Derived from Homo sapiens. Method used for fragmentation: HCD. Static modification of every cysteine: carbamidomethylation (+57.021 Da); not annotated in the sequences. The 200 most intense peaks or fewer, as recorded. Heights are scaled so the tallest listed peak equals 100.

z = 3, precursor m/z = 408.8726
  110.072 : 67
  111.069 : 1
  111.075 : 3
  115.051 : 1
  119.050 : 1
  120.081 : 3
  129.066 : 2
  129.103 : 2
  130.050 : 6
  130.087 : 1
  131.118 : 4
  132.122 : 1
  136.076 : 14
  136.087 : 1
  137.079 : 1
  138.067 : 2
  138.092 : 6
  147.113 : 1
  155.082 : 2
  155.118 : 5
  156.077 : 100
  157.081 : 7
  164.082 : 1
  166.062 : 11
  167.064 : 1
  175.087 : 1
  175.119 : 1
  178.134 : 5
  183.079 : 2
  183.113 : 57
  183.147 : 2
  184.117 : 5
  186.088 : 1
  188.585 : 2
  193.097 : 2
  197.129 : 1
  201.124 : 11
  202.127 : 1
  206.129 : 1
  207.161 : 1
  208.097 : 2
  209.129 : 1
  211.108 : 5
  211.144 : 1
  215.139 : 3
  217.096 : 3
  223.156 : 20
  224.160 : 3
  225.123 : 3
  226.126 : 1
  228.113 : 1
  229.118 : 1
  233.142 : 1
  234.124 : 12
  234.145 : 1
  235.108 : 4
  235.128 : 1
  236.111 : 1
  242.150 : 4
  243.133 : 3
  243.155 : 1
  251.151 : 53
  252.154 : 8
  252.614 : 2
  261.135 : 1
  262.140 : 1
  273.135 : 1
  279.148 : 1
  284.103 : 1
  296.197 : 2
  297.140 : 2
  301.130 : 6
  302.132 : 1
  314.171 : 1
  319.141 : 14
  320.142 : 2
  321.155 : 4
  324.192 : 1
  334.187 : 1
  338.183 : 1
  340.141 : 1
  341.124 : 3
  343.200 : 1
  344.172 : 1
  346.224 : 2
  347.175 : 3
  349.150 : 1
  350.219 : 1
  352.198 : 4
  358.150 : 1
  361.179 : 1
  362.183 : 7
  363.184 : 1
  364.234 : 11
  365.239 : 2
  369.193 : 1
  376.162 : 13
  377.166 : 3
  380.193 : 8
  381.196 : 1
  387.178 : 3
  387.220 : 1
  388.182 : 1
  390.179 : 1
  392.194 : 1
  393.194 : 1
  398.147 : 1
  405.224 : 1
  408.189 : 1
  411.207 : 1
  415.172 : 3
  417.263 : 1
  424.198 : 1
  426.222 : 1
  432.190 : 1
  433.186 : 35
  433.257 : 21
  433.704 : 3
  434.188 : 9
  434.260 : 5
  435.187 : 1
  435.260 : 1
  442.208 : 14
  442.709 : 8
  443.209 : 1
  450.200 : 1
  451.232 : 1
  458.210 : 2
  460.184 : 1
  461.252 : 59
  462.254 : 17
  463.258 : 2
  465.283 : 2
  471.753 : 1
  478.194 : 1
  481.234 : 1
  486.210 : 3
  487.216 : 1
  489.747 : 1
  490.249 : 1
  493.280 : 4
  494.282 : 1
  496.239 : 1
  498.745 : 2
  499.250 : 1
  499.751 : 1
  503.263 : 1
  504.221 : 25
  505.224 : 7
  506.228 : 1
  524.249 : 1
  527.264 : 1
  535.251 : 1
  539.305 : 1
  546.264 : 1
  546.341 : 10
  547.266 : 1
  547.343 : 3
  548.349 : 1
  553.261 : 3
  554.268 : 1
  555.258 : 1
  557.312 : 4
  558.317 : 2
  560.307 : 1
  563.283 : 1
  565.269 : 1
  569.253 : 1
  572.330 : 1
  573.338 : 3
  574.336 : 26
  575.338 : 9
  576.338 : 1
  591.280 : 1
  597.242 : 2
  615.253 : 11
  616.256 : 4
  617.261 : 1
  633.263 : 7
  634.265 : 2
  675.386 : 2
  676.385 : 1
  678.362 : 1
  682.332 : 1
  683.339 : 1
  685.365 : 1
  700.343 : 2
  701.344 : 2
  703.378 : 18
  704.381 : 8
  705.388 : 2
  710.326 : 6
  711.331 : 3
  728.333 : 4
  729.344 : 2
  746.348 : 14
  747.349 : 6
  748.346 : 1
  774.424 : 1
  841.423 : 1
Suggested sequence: EVIHLEAGGYH (confidence 99%)
Formula: C55H81N15O17
Matched intensity: 70%
Protein's organism: Homo sapiens
Precursor neutral mass: 1223.596 Da
Ions assigned:
H immonium	110.07
H immonium iso1	111.08
int. GG	115.05
int. AG	129.07
Y immonium	136.08
Y immonium iso1	137.08
y1-18	138.07
y1	156.08
y1 iso1	157.08
int. AGG	186.09
y3(2+)	188.59
a2	201.12
a2 iso1	202.13
b2-18	211.11
int. LE-28	215.14
y4(2+)	217.10
int. IH-28	223.16
int. IH-28 iso1	224.16
int. LE-18	225.12
int. LE-18 iso1	226.13
b2	229.12
int. LE	243.13
int. IH	251.15
int. IH iso1	252.15
y5(2+)	252.61
y2-18	301.13
y2-18 iso1	302.13
int. LEA	314.17
y2	319.14
y2 iso1	320.14
b3-18	324.19
int. AGGY	349.15
int. VIH	350.22
y3-18	358.15
int. HLE-18	362.18
int. HLE-18 iso1	363.18
int. IHL	364.23
int. IHL iso1	365.24
y3	376.16
y3 iso1	377.17
int. HLE	380.19
int. HLE iso1	381.20
y4-18	415.17
y4	433.19
y4 iso1	434.19
y4 iso2	435.19
y8(2+)	442.21
y8(2+) iso1	442.71
y8(2+) iso2	443.21
int. HLEA	451.23
b4-18	461.25
b4-18 iso1	462.25
b4-18 iso2	463.26
y9-18(2+)	489.75
y9-18(2+) iso1	490.25
int. IHLE	493.28
int. IHLE iso1	494.28
y9(2+)	498.75
y9(2+) iso1	499.25
y9(2+) iso2	499.75
y5	504.22
y5 iso1	505.22
y5 iso2	506.23
b5-18	574.34
b5-18 iso1	575.34
b5-18 iso2	576.34
y6-18	615.25
y6-18 iso1	616.26
y6-18 iso2	617.26
y6	633.26
y6 iso1	634.27
b6-18	703.38
b6-18 iso1	704.38
b6-18 iso2	705.39
y7-18	728.33
y7	746.35
y7 iso1	747.35
y7 iso2	748.35
b7-18	774.42